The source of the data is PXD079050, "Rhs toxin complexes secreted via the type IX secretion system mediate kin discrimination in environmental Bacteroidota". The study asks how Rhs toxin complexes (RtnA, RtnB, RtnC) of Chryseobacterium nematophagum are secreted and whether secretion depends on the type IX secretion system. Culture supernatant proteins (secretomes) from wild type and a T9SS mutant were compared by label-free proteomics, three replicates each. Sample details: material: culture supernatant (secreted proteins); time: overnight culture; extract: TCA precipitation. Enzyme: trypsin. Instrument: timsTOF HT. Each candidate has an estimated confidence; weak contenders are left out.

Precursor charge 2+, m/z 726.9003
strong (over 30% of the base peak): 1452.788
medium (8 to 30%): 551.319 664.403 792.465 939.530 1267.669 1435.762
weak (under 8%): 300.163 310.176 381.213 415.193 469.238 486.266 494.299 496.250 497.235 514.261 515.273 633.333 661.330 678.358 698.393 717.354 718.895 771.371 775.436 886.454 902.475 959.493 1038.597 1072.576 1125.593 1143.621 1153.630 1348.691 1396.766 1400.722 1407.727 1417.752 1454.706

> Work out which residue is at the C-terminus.
K = lysine.

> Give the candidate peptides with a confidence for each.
{"GKNN(deam)VFQIGLAYK": "near certain"}

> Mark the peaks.
310.176 -> y2+, 381.213 -> y3+, 494.299 -> y4+, 551.319 -> y5+, 664.403 -> y6+, 792.465 -> y7+, 939.530 -> y8+, 1038.597 -> y9+, 1153.630 -> y10+, 1267.669 -> y11+, 698.393 -> y12++, 300.163 -> b3+, 415.193 -> b4+, 514.261 -> b5+, 661.330 -> b6+, 902.475 -> b8+, 959.493 -> b9+, 1072.576 -> b10+, 1143.621 -> b11+, 775.436 -> y7-NH3+, 496.250 -> b5-H2O+, 497.235 -> b5-NH3+, 771.371 -> b7-H2O+, 1125.593 -> b11-H2O+, 486.266 -> a5+, 633.333 -> a6+, 1452.788 -> precursor+